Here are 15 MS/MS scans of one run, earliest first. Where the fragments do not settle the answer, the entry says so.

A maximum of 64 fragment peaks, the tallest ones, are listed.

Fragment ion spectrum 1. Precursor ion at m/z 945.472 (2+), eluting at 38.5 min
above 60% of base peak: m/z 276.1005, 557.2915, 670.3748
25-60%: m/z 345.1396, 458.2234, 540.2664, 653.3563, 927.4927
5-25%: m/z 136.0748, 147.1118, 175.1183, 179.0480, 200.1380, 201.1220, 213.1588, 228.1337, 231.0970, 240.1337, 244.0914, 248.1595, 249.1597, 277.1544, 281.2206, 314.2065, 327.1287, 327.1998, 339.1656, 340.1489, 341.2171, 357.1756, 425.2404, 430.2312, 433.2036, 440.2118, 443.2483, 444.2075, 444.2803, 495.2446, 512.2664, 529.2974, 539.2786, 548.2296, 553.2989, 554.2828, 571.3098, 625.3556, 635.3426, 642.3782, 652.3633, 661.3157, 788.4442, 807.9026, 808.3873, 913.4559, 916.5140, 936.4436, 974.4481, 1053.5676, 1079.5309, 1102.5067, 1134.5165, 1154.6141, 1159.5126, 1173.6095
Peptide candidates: no peptide assigned
Neutral mass: 1888.929 Da

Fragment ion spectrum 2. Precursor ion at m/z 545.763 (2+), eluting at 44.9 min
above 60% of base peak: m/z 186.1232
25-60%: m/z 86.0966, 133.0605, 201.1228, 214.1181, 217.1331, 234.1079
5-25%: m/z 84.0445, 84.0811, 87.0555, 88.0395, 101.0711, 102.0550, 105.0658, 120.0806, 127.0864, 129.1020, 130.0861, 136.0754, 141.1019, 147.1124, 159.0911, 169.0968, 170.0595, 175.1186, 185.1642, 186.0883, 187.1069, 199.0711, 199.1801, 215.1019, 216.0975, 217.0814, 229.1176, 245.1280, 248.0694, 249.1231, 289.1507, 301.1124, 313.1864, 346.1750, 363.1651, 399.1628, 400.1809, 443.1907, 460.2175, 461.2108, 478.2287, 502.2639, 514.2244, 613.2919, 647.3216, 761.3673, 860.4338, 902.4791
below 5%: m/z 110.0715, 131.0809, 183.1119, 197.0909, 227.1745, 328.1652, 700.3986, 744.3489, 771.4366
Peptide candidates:
1) NVVDGQPFTN [high]
Backbone bonds with an ion: 5 of 9
Neutral mass: 1089.511 Da
Order taken from the database: N1-V2, D4-Q6, P7-F8
Annotation:
mz,ion
133.06,y1
234.11,y2
478.23,y4
214.12,b2
313.19,b3
613.29,b6
216.10,y2-H2O
217.08,y2-NH3
363.17,y3-H2O
460.22,y4-H2O
197.09,b2-NH3
87.06,a1
186.12,a2
186.09,internal GQ
187.11,internal VD-CO
215.10,internal VD
217.13,internal PF-CO
245.13,internal PF
249.12,internal FT
301.11,internal DGQ
328.17,internal PFT-H2O
346.18,internal PFT
400.18,internal VDGQ
84.04,Q-NH3 immonium
88.04,D immonium
101.07,Q immonium
120.08,F immonium

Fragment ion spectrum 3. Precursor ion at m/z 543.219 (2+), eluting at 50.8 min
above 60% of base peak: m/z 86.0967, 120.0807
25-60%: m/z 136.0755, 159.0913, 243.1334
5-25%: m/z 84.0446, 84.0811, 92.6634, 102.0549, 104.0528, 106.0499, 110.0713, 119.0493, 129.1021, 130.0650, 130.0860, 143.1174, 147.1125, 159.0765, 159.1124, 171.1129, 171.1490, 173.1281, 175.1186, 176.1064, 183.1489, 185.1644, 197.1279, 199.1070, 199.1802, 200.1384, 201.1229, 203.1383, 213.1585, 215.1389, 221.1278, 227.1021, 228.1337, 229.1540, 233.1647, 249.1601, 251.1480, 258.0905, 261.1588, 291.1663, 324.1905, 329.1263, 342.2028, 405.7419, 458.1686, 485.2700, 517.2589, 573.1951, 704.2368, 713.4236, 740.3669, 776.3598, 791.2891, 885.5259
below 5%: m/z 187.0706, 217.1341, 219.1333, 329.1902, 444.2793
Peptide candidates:
1) MPC(cam)AEDYLS [low]
Neutral mass: 1084.423 Da
Annotation:
mz,ion
106.05,y1
219.13,y2
704.24,b6
201.12,y2-H2O
329.13,internal PC(cam)A
458.17,internal PC(cam)AE
573.20,internal PC(cam)AED
84.04,E-H2O immonium
86.10,L/I immonium
102.05,E immonium
104.05,M immonium
136.08,Y immonium

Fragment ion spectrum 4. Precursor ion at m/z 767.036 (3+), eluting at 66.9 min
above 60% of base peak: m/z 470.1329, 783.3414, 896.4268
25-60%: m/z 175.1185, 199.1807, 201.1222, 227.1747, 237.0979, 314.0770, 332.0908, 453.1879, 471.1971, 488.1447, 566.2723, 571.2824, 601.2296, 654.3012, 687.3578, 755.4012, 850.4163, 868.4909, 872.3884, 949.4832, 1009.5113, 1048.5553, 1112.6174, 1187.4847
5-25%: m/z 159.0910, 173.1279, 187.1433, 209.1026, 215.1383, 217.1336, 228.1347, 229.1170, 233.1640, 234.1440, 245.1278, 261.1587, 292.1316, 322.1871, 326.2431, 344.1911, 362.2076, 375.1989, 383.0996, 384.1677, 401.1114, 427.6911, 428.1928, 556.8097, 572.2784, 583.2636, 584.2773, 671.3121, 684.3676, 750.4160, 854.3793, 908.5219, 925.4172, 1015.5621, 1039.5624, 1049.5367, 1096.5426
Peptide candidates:
1) (fo)-AHFSISNSAEDPFIAIHAESK [fairly high]
Backbone bonds with an ion: 13 of 20
Neutral mass: 2298.086 Da
Order taken from the database: A1-H2, N7-S8, A9-D11, H17-E19, S20-K21
Annotation:
mz,ion
234.14,y2
571.28,y5
684.37,y6
755.40,y7
868.49,y8
1015.56,y9
1112.62,y10
556.81,y10++
237.10,b2
384.17,b3
471.20,b4
584.28,b5
671.31,b6
872.39,b8
1187.48,b11
949.48,y18-H2O++
453.19,b4-H2O
566.27,b5-H2O
854.38,b8-H2O
427.69,b8-H2O++
428.19,b8-NH3++
925.42,b9-H2O
209.10,a2
322.19,internal AIH

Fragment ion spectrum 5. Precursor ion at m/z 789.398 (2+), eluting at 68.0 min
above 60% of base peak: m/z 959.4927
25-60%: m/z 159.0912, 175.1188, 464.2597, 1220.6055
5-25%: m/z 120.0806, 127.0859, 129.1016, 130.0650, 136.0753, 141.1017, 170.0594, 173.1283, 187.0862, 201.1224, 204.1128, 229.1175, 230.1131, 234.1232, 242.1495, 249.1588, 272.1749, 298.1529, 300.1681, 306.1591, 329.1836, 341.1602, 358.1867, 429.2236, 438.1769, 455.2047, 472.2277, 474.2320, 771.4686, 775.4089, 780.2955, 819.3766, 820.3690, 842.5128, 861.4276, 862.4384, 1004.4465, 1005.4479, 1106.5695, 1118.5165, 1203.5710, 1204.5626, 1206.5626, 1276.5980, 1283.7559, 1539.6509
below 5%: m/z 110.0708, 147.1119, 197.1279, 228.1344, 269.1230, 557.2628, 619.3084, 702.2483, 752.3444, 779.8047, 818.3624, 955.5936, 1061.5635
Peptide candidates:
1) WK(carb)NFPSPVDAAFR [fairly high]
Backbone bonds with an ion: 7 of 12
Neutral mass: 1576.781 Da
Order taken from the database: W1-K2, P7-D9, A10-F12
Annotation:
mz,ion
175.12,y1
464.26,y4
775.41,y7
862.44,y8
959.49,y9
1106.57,y10
1220.61,y11
358.19,b2
472.23,b3
1203.57,y11-NH3
341.16,b2-NH3
455.20,b3-NH3
197.13,internal PV
120.08,F immonium
159.09,W immonium

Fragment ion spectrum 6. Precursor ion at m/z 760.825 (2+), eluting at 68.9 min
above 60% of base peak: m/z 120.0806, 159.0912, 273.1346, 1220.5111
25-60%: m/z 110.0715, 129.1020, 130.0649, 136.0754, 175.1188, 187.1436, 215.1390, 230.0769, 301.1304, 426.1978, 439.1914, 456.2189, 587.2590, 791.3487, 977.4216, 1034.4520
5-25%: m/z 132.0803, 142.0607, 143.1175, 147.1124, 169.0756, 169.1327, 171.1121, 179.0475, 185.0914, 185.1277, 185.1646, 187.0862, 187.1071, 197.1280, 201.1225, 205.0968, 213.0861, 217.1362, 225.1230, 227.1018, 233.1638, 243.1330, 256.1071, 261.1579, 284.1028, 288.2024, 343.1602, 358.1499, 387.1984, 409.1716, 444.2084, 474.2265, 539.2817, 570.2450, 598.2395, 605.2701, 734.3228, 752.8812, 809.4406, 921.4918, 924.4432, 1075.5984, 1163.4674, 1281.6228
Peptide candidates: unknown
Neutral mass: 1519.635 Da

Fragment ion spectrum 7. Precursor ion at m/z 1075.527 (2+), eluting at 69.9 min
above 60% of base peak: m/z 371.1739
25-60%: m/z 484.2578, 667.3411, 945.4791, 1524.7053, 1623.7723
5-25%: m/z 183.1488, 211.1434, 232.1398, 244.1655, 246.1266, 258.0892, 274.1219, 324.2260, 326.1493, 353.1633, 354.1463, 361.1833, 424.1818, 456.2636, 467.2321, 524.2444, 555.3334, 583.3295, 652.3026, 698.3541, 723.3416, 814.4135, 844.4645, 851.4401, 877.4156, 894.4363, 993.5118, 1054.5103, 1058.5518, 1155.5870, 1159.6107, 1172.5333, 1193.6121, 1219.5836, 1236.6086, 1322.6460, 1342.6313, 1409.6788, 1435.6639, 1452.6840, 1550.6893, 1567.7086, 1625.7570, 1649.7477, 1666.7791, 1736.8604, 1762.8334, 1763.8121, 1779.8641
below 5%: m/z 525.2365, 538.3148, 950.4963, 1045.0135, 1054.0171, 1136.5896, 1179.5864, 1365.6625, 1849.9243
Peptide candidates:
1) C(cam)PLLVDSEGWVK(carb)AQYEGR [fairly high]
Backbone bonds with an ion: 15 of 17
Neutral mass: 2149.039 Da
Order taken from the database: C1-P2, G17-R18
Annotation:
mz,ion
232.14,y2
361.18,y3
524.24,y4
652.30,y5
723.34,y6
894.44,y7
993.51,y8
1179.59,y9
1236.61,y10
1365.66,y11
1452.68,y12
1567.71,y13
1666.78,y14
1779.86,y15
258.09,b2
371.17,b3
484.26,b4
583.33,b5
698.35,b6
877.42,y7-NH3
1219.58,y10-NH3
1435.66,y12-NH3
1550.69,y13-NH3
1649.75,y14-NH3
1762.83,y15-NH3
353.16,b3-H2O
1409.68,b12-H2O
456.26,a4
555.33,a5
183.15,internal PL-CO
211.14,internal PL
324.23,internal PLL

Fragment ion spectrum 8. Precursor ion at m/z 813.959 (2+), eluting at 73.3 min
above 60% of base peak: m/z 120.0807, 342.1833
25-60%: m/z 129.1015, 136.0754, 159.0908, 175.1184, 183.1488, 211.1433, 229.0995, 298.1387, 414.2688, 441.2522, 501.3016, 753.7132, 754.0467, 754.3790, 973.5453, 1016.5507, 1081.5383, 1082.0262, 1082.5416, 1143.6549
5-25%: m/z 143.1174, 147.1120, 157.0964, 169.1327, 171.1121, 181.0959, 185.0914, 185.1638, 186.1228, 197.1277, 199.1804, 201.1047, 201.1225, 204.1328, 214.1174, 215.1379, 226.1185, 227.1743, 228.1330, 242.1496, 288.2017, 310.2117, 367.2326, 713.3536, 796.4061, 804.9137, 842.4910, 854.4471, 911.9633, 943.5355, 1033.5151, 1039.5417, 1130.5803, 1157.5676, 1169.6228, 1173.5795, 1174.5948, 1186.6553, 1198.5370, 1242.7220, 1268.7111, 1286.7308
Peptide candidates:
1) MPIVGLGTWK(carb)SPLGK [fairly high]
Backbone bonds with an ion: 8 of 14
Neutral mass: 1625.903 Da
Order taken from the database: M1-P2, G5-L6, G7-K10, P12-L13
Annotation:
mz,ion
147.11,y1
204.13,y2
414.27,y4
501.30,y5
1016.55,y9
1186.66,y11
229.10,b2
342.18,b3
441.25,b4
129.10,y1-H2O
186.12,y2-H2O
1169.62,y11-NH3
201.10,a2
228.13,internal GLG
310.21,internal PIV
367.23,internal PIVG
159.09,W immonium

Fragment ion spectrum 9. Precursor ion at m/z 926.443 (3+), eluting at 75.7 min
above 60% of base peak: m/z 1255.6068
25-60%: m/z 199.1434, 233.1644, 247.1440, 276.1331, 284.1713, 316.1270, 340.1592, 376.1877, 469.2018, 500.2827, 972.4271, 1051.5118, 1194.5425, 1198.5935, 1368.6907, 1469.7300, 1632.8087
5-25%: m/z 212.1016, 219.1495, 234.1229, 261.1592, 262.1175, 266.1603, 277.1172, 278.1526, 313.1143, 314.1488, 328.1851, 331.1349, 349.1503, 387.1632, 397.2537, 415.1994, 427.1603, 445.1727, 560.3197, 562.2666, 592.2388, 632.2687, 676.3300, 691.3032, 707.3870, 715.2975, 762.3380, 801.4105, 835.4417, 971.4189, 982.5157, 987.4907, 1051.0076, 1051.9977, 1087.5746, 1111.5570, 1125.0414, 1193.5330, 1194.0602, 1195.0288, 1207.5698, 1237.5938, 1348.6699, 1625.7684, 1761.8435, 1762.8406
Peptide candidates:
1) VVESNFPN(deam)QEYTLGSEFQFYLHK [low]
2) VVESNFPNQEYTLGSEFQFYLHK with an M+1 precursor [very low]
3) VVESNFPNQ(deam)EYTLGSEFQFYLHK [very low]
4) VVESN(deam)FPNQEYTLGSEFQFYLHK [very low]
Neutral mass: 2776.307 Da
Annotation for the first candidate:
mz,ion
284.17,y2
397.25,y3
560.32,y4
707.39,y5
835.44,y6
982.52,y7
1111.56,y8
1198.59,y9
1255.61,y10
1368.69,y11
1469.73,y12
1632.81,y13
1761.84,y14
1125.04,y18++
199.14,b2
328.19,b3
676.33,b6
266.16,y2-H2O
1237.59,y10-H2O
349.15,internal SNF
1762.84,y14 iso1

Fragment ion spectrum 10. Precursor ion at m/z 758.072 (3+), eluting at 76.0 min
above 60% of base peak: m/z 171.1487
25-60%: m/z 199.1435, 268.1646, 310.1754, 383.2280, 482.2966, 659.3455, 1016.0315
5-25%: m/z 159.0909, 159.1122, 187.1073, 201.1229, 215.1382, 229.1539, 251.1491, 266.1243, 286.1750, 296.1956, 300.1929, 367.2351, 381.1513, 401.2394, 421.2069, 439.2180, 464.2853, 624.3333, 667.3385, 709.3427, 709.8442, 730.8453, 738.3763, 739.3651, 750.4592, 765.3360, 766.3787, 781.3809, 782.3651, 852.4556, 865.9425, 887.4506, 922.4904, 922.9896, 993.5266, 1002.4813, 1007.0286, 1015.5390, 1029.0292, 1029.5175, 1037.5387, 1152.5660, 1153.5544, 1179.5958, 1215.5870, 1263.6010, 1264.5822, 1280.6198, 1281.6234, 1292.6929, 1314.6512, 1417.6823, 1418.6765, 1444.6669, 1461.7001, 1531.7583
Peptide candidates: unknown
Neutral mass: 2271.194 Da

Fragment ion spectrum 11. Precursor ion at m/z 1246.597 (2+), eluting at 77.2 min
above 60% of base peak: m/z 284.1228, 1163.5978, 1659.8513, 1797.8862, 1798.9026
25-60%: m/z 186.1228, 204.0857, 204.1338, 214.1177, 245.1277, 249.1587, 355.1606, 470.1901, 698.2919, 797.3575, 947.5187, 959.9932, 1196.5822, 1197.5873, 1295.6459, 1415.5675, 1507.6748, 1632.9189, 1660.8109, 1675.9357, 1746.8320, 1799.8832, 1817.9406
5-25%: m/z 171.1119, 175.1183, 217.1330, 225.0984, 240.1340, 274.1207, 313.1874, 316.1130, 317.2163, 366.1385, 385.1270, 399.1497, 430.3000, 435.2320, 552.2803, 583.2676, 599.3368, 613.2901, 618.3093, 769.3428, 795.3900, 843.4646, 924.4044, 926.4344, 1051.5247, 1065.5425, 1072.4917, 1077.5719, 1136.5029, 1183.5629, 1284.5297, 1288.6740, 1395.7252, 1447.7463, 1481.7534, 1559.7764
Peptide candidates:
1) YIDPADASPDQEISFSYYLIGK [fairly high]
Backbone bonds with an ion: 8 of 21
Neutral mass: 2491.179 Da
Order taken from the database: Y1-A7, P9-D10, Q11-I13, S14-F15, S16-Y18, G21-K22
Annotation:
mz,ion
204.13,y2
317.22,y3
430.30,y4
843.46,y7
1077.57,y9
1447.75,y12
1659.85,y14
1746.83,y15
186.12,y2-H2O
1799.88,y16-H2O
1284.53,b12-H2O
249.16,a2

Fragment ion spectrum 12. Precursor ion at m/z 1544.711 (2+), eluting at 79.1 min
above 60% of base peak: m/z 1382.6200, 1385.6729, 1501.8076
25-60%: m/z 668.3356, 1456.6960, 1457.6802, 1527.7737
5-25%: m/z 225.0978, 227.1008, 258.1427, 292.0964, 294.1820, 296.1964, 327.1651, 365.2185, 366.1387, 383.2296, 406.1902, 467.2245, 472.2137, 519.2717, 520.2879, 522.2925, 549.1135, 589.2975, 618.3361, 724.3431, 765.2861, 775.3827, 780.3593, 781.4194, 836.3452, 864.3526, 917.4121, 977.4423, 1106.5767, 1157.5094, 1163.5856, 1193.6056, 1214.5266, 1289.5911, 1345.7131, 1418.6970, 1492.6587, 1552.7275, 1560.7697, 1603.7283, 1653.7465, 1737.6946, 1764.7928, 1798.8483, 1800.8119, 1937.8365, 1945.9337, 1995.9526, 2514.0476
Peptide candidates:
1) NNDDWTFSLTLQTGLPAGTYC(cam)DVISGDK [fairly high]
Backbone bonds with an ion: 9 of 27
Neutral mass: 3087.407 Da
Order taken from the database: N1-L9, T10-Q12, G14-L15, P16-A17, T19-D22, S25-K28
Annotation:
mz,ion
406.19,y4
519.27,y5
618.34,y6
1157.51,y10
1214.53,y11
1382.62,y13
1552.73,y15
1653.75,y16
1995.95,y19
1764.79,y17-NH3
1289.59,b11-H2O
258.14,internal ISG
327.17,internal PAGT

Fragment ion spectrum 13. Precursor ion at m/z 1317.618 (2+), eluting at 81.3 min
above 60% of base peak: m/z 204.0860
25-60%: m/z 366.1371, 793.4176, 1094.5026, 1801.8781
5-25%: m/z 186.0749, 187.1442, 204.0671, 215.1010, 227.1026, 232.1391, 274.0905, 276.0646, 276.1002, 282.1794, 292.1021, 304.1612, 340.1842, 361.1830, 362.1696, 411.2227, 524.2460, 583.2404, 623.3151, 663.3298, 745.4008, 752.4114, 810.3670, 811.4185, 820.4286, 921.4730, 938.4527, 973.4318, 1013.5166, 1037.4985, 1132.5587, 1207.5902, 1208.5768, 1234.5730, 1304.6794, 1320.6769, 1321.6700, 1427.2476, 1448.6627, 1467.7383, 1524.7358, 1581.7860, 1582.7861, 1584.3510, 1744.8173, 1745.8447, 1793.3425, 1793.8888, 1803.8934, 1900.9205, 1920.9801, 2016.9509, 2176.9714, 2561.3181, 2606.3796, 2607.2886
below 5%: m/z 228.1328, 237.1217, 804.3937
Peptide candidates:
1) TLGWC(cam)DVGYNFLIGEDGLVYEGR with an M+1 precursor [low]
2) TLGWC(cam)DVGYN(deam)FLIGEDGLVYEGR [very low]
Deamidation and a 13C precursor both add about 1 Da.
Neutral mass: 2633.221 Da (M+1 peak)
Annotation for the first candidate:
mz,ion
232.14,y2
361.18,y3
524.25,y4
623.32,y5
793.42,y7
1037.50,y9
1094.50,y10
1207.59,y11
1320.68,y12
1467.74,y13
1581.79,y14
1801.88,y16
1900.92,y17
187.14,a2
1321.67,y12 iso1
1582.79,y14 iso1

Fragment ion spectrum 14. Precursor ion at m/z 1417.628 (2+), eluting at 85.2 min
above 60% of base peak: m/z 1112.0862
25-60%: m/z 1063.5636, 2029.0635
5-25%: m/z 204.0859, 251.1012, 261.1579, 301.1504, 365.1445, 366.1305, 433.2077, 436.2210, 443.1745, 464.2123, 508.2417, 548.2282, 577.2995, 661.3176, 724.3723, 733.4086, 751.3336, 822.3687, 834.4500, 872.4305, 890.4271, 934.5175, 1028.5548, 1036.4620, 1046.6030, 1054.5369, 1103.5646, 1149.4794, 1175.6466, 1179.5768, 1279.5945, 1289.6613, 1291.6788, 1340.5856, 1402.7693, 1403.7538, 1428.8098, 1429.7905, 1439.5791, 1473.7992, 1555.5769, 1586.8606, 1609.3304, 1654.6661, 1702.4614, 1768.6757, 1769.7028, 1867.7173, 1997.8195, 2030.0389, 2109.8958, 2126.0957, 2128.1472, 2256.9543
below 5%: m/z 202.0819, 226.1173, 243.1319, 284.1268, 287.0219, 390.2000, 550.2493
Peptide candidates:
1) YSNVIFLEVDVDDC(cam)Q(deam)DVASEC(cam)EVK [low]
2) YSNVIFLEVDVDDC(cam)QDVASEC(cam)EVK with an M+1 precursor [very low]
Deamidation and a 13C precursor both add about 1 Da.
Neutral mass: 2833.241 Da
Annotation for the first candidate:
mz,ion
751.33,y6
822.37,y7
1036.46,y9
1555.58,y13
1654.67,y14
1769.70,y15
1997.82,y17
251.10,b2
365.14,b3
464.21,b4
577.30,b5
724.37,b6
436.22,a4

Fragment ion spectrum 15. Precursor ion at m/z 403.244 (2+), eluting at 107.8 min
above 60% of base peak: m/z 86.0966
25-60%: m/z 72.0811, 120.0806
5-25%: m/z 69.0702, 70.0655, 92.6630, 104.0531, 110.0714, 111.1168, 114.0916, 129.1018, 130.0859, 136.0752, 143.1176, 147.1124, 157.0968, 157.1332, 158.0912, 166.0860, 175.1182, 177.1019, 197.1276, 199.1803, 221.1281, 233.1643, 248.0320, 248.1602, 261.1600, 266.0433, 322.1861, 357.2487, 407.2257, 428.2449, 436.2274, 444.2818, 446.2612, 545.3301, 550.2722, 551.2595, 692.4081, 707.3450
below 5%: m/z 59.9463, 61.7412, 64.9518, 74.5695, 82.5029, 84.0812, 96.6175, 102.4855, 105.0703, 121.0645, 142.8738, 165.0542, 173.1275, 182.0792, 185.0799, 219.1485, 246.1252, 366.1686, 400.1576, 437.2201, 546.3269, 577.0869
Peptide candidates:
1) IFVPTTK [medium]
Neutral mass: 804.473 Da
Annotation:
mz,ion
147.11,y1
248.16,y2
446.26,y4
545.33,y5
261.16,b2
129.10,y1-H2O
130.09,y1-NH3
233.16,a2
197.13,internal VP
70.07,P immonium
72.08,V immonium
84.08,K-NH3 immonium
86.10,L/I immonium
120.08,F immonium

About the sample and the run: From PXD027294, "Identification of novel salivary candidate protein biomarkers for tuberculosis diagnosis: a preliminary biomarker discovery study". Organism: Homo sapiens. Conditions of this sample: material: saliva. Digestion enzyme: trypsin. Which instrument and fragmentation? Q Exactive and HCD.